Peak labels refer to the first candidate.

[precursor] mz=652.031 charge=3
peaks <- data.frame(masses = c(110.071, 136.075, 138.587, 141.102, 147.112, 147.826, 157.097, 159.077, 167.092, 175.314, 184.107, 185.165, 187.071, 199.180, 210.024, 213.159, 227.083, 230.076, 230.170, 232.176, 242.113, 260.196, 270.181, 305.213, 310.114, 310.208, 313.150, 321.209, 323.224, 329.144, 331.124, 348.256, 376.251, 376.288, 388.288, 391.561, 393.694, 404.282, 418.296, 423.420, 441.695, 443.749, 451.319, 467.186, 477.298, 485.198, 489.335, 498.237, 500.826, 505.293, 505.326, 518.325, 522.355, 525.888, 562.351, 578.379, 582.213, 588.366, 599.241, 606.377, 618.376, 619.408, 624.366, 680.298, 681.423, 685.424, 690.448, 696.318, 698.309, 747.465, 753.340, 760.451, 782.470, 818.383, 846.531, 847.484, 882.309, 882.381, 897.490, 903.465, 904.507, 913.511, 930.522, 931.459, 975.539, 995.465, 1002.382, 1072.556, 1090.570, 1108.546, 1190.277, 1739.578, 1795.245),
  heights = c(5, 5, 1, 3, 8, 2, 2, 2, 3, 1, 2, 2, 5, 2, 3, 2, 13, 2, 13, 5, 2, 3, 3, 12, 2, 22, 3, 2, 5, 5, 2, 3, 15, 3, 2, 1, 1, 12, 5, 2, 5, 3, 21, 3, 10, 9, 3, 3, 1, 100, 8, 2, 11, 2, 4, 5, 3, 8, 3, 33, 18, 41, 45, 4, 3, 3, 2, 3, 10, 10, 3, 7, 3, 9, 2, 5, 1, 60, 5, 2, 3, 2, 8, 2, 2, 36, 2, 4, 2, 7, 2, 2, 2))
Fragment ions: 451.319: y1 +K[TMTpro], 522.355: y2 +A, 619.408: y3 +P, 310.208: y3^2, 690.448: y4 +A, 747.465: y5 +G, 846.531: y6 +V, 696.318: b3 +[TMTpro]-M[Oxidation]ED, 753.340: b4 +G, 882.381: b5 +E, 995.465: b6 +I, 1108.546: b7 +L, 505.326: y2-NH3, 818.383: b5-CH4SO, 270.181: int. LVG, 305.213: cleaved tag
Suggested sequence: [TMTpro]-M[Oxidation]EDGEILVGAPAK[TMTpro]
Estimated probability: 0.99
Modified residues: a TMTpro tag on the N-terminus, oxidation on M1 and a TMTpro tag on K13
Chemical formula: C73[13C]14H146N16[15N]4O27S
Calculated monoisotopic mass: 1953.0738 Da
Intensity explained: 34%
Bond coverage: 10 of 12
Order taken from the database: M1-D3

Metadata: Protein digestion was performed with trypsin. For these measurements the instrument was Orbitrap Exploris 480. Multiply charged fragments may be listed at their singly charged m/z, since the data were charge-deconvoluted.